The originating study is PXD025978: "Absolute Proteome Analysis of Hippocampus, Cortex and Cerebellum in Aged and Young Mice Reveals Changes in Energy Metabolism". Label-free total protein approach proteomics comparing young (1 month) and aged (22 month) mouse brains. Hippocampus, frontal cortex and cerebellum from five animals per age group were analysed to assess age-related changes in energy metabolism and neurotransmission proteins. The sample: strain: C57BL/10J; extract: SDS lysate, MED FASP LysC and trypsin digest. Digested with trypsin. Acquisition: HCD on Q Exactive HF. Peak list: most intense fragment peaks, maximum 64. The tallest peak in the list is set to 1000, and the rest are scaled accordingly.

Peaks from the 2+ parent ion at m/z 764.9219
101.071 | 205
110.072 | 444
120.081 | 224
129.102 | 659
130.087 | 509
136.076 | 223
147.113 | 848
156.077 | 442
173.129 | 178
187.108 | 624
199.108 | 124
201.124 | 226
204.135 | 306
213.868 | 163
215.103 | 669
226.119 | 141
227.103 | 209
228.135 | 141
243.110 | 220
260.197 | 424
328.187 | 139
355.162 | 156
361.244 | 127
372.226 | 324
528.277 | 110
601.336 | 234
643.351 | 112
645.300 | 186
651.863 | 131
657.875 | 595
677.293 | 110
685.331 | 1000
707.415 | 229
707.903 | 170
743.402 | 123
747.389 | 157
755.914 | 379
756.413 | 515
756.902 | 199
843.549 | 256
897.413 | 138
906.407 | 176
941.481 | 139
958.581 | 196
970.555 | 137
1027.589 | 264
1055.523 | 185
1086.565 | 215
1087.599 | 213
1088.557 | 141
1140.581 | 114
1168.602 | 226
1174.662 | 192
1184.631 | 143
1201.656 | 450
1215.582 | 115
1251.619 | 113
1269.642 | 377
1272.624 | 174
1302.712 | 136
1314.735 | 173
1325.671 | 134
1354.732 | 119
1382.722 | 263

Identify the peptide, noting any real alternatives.
DVLNEDVRNLTLK
Confidence: confident

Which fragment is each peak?
129.102	y1-H2O
130.087	y1-NH3
147.113	y1
187.108	a2
215.103	b2
228.135	int(LN)
260.197	y2
328.187	b3
361.244	y3
601.336	y10^2
657.875	y11^2
707.415	y12^2
755.914	parent-H2O^2
756.413	parent-NH3^2
843.549	y7
941.481	b8
958.581	y8
1055.523	b9
1087.599	y9
1168.602	b10
1184.631	y10-NH3
1201.656	y10
1251.619	b11-H2O
1269.642	b11
1314.735	y11
1354.732	a12
1382.722	b12

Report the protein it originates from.
Rho-associated protein kinase 2 (Rock2, P70336), residues 783 to 795.

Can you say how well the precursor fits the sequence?
Calculated m/z 764.9201 implies an error of +2.3 ppm.

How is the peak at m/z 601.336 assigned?
You are looking at y10^2 at m/z 601.336, which corresponds to the last 10 residues (NEDVRNLTLK), charge 2+.